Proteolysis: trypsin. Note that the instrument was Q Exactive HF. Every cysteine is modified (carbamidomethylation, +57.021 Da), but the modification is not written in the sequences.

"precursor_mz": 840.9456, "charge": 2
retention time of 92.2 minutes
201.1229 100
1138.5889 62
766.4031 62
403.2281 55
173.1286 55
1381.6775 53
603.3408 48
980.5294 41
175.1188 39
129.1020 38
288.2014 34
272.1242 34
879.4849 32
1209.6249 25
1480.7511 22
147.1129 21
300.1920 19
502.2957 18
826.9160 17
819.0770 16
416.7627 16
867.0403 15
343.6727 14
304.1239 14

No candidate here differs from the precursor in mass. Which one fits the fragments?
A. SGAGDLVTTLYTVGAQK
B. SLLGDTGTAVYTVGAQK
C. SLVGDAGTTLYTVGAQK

Selected: C, SLVGDAGTTLYTVGAQK.

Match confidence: 99%
Peak assignments: 201.12: b2 | 1138.59: y11 | 766.40: y7 | 403.23: y4 | 173.13: a2 | 1381.68: y14 | 603.34: y6 | 980.53: y9 | 129.10: y1-H2O | 272.12: internal VGD | 879.48: y8 | 1209.62: y12 | 1480.75: y15 | 147.11: y1 | 300.19: b3 | 502.30: y5